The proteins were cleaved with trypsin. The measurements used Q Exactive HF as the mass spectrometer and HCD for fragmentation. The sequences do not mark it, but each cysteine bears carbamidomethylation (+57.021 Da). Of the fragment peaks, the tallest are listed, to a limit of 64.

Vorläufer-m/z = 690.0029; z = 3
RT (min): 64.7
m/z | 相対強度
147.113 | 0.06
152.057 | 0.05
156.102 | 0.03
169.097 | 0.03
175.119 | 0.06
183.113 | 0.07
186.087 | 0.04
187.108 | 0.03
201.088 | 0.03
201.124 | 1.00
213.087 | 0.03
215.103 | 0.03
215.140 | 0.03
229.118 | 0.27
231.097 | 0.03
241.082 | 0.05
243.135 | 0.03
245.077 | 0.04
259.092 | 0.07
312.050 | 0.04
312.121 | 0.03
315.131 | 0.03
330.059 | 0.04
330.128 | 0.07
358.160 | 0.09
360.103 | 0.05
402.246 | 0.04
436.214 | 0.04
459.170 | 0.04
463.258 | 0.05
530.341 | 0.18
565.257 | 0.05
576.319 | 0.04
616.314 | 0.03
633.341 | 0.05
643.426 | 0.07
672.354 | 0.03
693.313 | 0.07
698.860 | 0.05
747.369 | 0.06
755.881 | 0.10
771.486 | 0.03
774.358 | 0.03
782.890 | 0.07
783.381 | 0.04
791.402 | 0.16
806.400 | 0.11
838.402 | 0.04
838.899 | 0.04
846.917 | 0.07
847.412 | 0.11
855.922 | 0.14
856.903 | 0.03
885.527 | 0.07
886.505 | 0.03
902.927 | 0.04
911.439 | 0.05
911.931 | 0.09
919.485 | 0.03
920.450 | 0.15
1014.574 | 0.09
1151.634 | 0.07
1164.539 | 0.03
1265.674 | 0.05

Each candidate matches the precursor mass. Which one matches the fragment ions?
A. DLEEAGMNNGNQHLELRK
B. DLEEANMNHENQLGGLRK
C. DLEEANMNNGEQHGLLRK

DLEEANMNHENQLGGLRK, listed as B.

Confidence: 99%
Marked peaks:
201.124: a2
229.118: b2
530.341: y5
791.402: y14^2+
920.450: y16^2+
855.922: y15^2+
847.412: y15-NH3^2+
755.881: y13^2+
911.931: y16-NH3^2+
358.160: b3
1014.574: y9
885.527: y8
330.128: int EEA
846.917: y15-H2O^2+
782.890: y14-NH3^2+
1151.634: y10
259.092: int EE
643.426: y6
147.113: y1
747.369: y13-NH3^2+
633.341: y11^2+
911.439: y16-H2O^2+
1265.674: y11
698.860: y12^2+
241.082: int EE-H2O
576.319: y10^2+
186.087: int AN
771.486: y7
215.140: int LE-CO
315.131: int EAN
231.097: int EE-CO
312.121: int EEA-H2O
243.135: int LE
201.088: int EA